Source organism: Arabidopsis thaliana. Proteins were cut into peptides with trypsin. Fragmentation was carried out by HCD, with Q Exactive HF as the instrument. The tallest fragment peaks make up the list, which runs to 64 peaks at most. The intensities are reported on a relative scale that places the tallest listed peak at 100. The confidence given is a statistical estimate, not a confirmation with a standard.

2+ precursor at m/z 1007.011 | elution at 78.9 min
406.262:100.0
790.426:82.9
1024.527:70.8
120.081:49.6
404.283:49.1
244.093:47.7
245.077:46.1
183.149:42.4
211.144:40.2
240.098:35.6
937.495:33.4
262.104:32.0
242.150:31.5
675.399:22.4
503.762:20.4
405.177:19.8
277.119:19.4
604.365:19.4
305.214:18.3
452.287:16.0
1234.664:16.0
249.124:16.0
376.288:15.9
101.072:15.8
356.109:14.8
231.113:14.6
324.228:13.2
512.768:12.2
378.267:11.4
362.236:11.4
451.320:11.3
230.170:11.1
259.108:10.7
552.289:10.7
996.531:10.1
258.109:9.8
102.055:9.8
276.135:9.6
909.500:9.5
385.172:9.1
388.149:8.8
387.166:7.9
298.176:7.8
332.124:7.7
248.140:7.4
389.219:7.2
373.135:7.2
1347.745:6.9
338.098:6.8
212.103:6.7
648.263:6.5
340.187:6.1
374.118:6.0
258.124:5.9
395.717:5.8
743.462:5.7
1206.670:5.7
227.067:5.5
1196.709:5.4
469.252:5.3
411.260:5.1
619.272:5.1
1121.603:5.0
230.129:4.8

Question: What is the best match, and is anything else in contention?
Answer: (tmtpro)-TPTADFSPILQFEQD
Confidence: high, 99%

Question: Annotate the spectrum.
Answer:
101.072 → imm Q
102.055 → imm E
120.081 → imm F
183.149 → internal-PI-28
211.144 → internal-PI
240.098 → internal-EQ-18
242.150 → internal-LQ
244.093 → y2-18
245.077 → y2-17
248.140 → internal-QF-28
249.124 → internal-FE-28
258.109 → internal-EQ
259.108 → internal-FE-18
262.104 → y2
276.135 → internal-QF
277.119 → internal-FE
298.176 → internal-SPI
305.214 → intact tag
324.228 → internal-PIL
373.135 → y3-18
374.118 → y3-17
378.267 → a1
385.172 → internal-PTAD
387.166 → internal-QFE-18
389.219 → internal-LQF
405.177 → internal-QFE
406.262 → b1
411.260 → internal-SPIL
452.287 → internal-PILQ
604.365 → b3
619.272 → internal-PTADFS
648.263 → y5-18
675.399 → b4
790.426 → b5
909.500 → a6
937.495 → b6
996.531 → a7
1024.527 → b7
1206.670 → a9
1234.664 → b9
1347.745 → b10

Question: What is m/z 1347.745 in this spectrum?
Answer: The m/z 1347.745 peak is b10, meaning the first 10 residues (TPTADFSPIL), charge 1+.

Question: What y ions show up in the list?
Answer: y2.

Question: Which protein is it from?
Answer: ATP synthase gamma chain 1, chloroplastic (ATPC1, Q01908), residues 282 to 296 (not unique: other genes encoding it, 2).